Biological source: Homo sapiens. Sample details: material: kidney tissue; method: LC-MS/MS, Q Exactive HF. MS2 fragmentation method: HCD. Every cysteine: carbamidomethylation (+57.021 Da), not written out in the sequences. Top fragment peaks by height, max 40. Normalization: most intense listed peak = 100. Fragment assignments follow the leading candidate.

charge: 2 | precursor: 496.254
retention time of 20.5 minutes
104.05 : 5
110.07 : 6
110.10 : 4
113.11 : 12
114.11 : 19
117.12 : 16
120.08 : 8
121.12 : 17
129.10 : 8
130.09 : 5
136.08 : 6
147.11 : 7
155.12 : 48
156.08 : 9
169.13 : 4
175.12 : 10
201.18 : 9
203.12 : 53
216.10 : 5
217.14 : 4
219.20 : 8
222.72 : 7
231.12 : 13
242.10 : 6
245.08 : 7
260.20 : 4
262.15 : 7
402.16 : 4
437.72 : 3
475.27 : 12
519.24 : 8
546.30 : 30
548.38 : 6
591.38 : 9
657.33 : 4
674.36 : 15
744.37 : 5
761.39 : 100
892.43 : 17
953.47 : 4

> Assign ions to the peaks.
175.12 y1
262.15 y2
475.27 y4
546.30 y5
674.36 y6
761.39 y7
892.43 y8
231.12 b2
657.33 y6-NH3
744.37 y7-NH3
437.72 y8-H2O++
203.12 a2
216.10 int. SQ
104.05 immonium M

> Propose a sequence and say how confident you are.
VMSQANVSR - 99%

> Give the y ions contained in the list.
y1, y2, y4, y5, y6, y7 and y8.

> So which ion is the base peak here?
The peak at m/z 761.39 is assigned to y7, which represents the last 7 residues (SQANVSR), charge 1+.

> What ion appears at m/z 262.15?
The peak at m/z 262.15 belongs to y2, i.e. the last 2 residues (SR), charge 1+.

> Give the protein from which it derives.
Nascent polypeptide-associated complex subunit alpha (NACA, Q13765), residues 184 to 192 (other genes whose proteins hold it: 1).